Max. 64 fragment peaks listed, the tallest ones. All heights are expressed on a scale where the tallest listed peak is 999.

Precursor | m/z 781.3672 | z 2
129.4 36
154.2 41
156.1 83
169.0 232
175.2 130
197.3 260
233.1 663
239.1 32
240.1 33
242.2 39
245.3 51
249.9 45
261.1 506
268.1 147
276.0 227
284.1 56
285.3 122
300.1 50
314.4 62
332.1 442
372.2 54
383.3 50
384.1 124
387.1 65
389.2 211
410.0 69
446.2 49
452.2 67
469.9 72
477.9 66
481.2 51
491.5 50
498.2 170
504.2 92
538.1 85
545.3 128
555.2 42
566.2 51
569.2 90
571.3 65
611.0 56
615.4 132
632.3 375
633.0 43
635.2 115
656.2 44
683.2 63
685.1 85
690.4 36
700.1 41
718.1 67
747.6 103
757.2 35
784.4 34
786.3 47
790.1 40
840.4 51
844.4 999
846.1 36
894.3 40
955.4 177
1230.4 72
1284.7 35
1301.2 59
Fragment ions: 175.2 y1, 276.0 y2, 389.2 y3, 504.2 y4, 632.3 y5, 844.4 y7, 261.1 b2, 332.1 b3, 372.2 y3-NH3, 955.4 y8-NH3, 233.1 a2
Rank 1: M(ox)LASGNQPDQDITR
Conf.: confident
PTMs: oxidation on M1 | Monoisotopic mass: 1560.7202 Da | Explained intensity: 50% | Stretches of unproven order: M1-L2, S4-Q7, P8-D9

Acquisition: The proteins were cleaved with trypsin. Instrument = Orbitrap Fusion Lumos. MS2 resolution: low (0.5 m/z tolerance).